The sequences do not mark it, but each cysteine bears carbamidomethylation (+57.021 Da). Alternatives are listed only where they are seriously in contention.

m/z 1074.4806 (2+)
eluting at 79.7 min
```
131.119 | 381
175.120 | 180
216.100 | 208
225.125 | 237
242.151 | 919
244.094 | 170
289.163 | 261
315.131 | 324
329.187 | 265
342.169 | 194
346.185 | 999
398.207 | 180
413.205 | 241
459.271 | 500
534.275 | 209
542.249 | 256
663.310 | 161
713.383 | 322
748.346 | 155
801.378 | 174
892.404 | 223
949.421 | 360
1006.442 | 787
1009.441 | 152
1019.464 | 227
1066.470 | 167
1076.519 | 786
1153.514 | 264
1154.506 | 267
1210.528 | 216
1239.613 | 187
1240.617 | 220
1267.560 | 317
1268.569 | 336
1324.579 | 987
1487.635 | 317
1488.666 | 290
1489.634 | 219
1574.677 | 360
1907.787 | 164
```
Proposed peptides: {"LQSSSASYGGGFGGGSCQ(+0.98)LGGGR": "confident, 99%"}
Molecular formula: C87H134N28O34S
Monoisotopic mass: 2146.9338 Da
Mass error: +6.0 ppm
Intensity explained: 61%
Bonds covered: 16 of 22
Taxon: Homo sapiens
Measured neutral mass: 2146.947 Da
Fragment assignments:
346.185: y4
1324.579: y15
242.151: b2
1006.442: y11
459.271: y5
949.421: y10
1574.677: y17
1268.569: y14 13C
1487.635: y16
1267.560: y14
329.187: b3
1153.514: y12
289.163: y3
225.125: b2-NH3
892.404: y9
1210.528: y13
216.100: QS internal
398.207: b4-H2O
175.120: y1
748.346: y7

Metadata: Sample source (organism): Homo sapiens. Conditions of this sample: method: Q Exactive, LC-MS/MS. Digestion was done with trypsin. The peptide ions were fragmented by HCD.